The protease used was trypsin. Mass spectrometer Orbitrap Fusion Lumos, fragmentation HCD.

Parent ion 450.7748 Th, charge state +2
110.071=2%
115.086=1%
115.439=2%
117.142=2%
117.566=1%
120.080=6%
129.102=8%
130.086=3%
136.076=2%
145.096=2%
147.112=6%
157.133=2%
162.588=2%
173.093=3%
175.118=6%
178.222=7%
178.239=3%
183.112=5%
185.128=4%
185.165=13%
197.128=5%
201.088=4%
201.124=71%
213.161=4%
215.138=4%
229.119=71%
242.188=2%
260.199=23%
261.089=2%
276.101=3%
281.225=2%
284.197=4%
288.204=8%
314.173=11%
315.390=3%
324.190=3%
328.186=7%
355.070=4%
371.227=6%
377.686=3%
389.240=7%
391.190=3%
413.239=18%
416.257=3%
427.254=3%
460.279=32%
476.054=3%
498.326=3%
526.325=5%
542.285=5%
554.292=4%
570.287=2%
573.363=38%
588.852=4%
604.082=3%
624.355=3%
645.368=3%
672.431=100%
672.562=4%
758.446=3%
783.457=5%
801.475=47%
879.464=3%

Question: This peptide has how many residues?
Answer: A total of 8 residues.

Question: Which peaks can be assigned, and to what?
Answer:
y1	147.112
y2	260.199
y3	389.240
y4	460.279
y5	573.363
y6	672.431
y7	801.475
b2	229.119
b3	328.186
y1-H2O	129.102
y1-NH3	130.086
y2-H2O	242.188
y3-H2O	371.227
y7-H2O	783.457
a2	201.124
int IA-CO	157.133
int AE-CO	173.093
int IA	185.128
int VI-CO	185.165
int AE	201.088
int VI	213.161
int VIA	284.197
int IAE	314.173
int EVIA	413.239
int IAEL	427.254

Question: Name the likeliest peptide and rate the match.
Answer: VEVIAELK
Chance of being right: 0.99

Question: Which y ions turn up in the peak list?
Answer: y1, y2, y3, y4, y5, y6 and y7.